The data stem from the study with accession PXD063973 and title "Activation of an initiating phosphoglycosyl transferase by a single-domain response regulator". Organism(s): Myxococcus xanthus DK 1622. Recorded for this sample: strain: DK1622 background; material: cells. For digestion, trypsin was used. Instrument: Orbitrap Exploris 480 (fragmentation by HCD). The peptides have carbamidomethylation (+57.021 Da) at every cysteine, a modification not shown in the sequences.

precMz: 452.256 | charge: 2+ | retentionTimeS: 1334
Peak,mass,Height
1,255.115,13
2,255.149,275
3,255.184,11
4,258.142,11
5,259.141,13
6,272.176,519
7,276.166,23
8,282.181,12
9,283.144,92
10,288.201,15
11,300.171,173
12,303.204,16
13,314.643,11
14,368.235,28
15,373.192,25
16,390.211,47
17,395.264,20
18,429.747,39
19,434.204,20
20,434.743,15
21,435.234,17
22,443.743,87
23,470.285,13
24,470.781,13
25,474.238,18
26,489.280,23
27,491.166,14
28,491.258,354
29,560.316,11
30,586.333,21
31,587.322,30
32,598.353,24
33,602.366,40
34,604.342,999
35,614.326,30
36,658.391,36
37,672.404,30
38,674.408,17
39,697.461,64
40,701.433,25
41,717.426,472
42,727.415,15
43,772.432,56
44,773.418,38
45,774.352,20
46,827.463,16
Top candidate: WLITNTR
Est. probability: 50%
Alternatives: WIITNTR, probability 50%
Peak identities under the best match:
mz,ion
604.342,y5
272.176,a2
717.426,y6
491.258,y4
300.171,b2
443.743,precursor-NH3++
390.211,y3
276.166,y2
586.333,y5-H2O
259.141,y2-NH3